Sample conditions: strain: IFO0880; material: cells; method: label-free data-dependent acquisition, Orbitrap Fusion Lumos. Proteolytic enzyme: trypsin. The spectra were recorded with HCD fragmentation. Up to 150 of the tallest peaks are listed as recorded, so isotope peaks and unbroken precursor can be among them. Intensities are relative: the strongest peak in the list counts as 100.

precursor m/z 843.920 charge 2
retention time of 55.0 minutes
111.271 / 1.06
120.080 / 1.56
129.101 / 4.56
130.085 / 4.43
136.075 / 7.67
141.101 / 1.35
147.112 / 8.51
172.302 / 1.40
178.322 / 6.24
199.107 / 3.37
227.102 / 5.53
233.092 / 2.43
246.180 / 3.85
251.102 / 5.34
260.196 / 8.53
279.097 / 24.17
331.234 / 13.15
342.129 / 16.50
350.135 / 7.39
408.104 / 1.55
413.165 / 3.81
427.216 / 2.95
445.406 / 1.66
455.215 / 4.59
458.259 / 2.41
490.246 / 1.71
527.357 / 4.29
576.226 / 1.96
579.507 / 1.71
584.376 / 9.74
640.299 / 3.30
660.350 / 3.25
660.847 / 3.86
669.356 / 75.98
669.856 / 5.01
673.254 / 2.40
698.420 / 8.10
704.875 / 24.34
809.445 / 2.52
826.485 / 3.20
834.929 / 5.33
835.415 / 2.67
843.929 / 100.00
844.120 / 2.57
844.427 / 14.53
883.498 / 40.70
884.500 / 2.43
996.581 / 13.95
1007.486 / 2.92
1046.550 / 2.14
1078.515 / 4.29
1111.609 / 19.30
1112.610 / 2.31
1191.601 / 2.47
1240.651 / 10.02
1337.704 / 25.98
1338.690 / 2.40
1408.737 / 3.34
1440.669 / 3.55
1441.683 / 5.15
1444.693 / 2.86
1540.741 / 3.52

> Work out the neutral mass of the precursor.
Applying (m/z − 1.00728) × 2 yields 1685.825 Da.

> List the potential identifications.
1. YDAPEDLGQNGPVALK - 99%

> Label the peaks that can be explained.
y_1-H2O at 129.101 | y_1-NH3 at 130.085 | immonium Y at 136.075 | y_1 at 147.112 | int PE-CO at 199.107 | int PE at 227.102 | a_2 at 251.102 | y_2 at 260.196 | b_2 at 279.097 | y_3 at 331.234 | int PED at 342.129 | b_3 at 350.135 | int DAPE at 413.165 | int PEDL at 455.215 | y_5 at 527.357 | b_5 at 576.226 | y_6 at 584.376 | y_13-H2O++ at 660.350 | y_13-NH3++ at 660.847 | y_13++ at 669.356 | y_13++ isotope at 669.856 | b_6-H2O at 673.254 | y_7 at 698.420 | y_14++ at 704.875 | y_8-NH3 at 809.445 | y_8 at 826.485 | prec-NH3++ at 835.415 | y_9 at 883.498 | y_9 isotope at 884.500 | y_10 at 996.581 | y_11 at 1111.609 | y_11 isotope at 1112.610 | y_12 at 1240.651 | y_13 at 1337.704 | y_14 at 1408.737 | b_15 at 1540.741

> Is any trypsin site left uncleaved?
The peptide contains none.